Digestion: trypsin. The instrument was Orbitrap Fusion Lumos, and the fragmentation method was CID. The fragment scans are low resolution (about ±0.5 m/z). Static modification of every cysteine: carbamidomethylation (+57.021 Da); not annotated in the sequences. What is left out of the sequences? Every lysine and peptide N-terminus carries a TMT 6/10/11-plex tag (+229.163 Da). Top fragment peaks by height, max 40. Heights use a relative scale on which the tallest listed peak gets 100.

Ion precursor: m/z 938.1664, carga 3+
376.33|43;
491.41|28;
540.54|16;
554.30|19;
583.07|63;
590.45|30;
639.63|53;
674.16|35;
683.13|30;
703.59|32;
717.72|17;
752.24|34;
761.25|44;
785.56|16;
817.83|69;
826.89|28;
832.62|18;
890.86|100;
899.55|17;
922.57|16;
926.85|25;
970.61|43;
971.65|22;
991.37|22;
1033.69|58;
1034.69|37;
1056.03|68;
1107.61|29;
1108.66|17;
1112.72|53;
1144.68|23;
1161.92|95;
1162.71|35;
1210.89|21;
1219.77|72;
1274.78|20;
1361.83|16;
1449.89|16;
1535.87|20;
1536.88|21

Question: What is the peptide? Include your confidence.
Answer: VQAQENAHGLSSSLQSNELVDK
Confidence: 99%

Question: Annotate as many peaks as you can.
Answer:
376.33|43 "y1";
491.41|28 "y2";
540.54|16 "?";
554.30|19 "b8^2+";
583.07|63 "b9^2+";
590.45|30 "y3";
639.63|53 "b10^2+";
674.16|35 "b11-18^2+";
683.13|30 "b11^2+";
703.59|32 "y4";
717.72|17 "b12-18^2+";
752.24|34 "?";
761.25|44 "?";
785.56|16 "b5";
817.83|69 "?";
826.89|28 "b14^2+";
832.62|18 "y5";
890.86|100 "b15^2+";
899.55|17 "b6";
922.57|16 "?";
926.85|25 "?";
970.61|43 "b7";
971.65|22 "b7 M+1";
991.37|22 "b17^2+";
1033.69|58 "y7";
1034.69|37 "y7 M+1";
1056.03|68 "?";
1107.61|29 "b8";
1108.66|17 "b8 M+1";
1112.72|53 "?";
1144.68|23 "y8-17";
1161.92|95 "b20^2+";
1162.71|35 "?";
1210.89|21 "?";
1219.77|72 "?";
1274.78|20 "y9";
1361.83|16 "y10";
1449.89|16 "?";
1535.87|20 "y12";
1536.88|21 "y12 M+1"

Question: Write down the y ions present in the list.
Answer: y1, y2, y3, y4, y5, y7, y9, y10 and y12.

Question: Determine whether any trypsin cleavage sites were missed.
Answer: No missed sites.